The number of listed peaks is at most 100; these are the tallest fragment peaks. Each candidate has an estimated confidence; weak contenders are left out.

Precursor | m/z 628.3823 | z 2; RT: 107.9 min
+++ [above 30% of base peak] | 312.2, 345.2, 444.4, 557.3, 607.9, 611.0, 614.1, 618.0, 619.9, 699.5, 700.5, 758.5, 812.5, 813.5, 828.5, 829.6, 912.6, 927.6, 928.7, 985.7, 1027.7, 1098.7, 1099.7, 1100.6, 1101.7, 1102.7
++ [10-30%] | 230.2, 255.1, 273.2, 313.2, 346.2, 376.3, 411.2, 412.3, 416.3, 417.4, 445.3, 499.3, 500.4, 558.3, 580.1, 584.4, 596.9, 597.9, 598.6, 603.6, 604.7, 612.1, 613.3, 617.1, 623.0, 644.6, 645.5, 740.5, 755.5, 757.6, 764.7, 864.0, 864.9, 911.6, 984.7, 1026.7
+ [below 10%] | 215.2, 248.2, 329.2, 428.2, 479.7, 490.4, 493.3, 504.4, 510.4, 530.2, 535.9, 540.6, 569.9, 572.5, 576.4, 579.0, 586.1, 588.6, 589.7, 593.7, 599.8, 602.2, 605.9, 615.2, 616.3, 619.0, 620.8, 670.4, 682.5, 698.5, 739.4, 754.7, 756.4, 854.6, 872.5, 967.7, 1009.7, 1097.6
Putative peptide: (+229.16)-DVLSLAVGPR [almost certain]
PTMs: a TMT 6/10/11-plex tag on the N-terminus
Formula: C53[13C]4H99N14[15N]O16
Calculated monoisotopic mass: 1254.7499 Da
Intensity explained: 19%
Backbone bonds with an ion: 7 of 9
Source protein: Codanin-1 (CDAN1, Q8IWY9)
Measured neutral mass: 1254.750 Da
Annotated peaks: 329.2 (y3), 345.2 (b1), 411.2 (y4-NH3), 416.3 (a2), 428.2 (y4), 444.4 (b2), 499.3 (y5), 557.3 (b3), 616.3 (a4), 682.5 (y7-NH3), 699.5 (y7), 739.4 (b5-H2O), 757.6 (b5), 812.5 (y8), 828.5 (b6), 911.6 (y9), 927.6 (b7), 984.7 (b8)

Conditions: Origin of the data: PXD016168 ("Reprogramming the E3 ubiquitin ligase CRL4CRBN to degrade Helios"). Taxon: Homo sapiens. Urea lysis, reduction/alkylation, methanol/chloroform precipitation, LysC/trypsin digestion, TMT 11-plex labelling, high-pH reversed-phase fractionation into 24 pooled fractions; nanoLC 190 min gradient on Orbitrap Fusion Lumos. Experimental condition: run type: fraction series; strain: Jurkat; material: cells; health: T-cell acute lymphoblastic leukemia cell line; time: 4 hours; tmt channels: vehicle (DMSO) x3, ALV1 1 µM, ALV2 1 µM; fraction: 8. The sample was digested using trypsin. Data were collected with CID fragmentation on Orbitrap Fusion Lumos. Expect fragment mass errors of up to 0.5 m/z.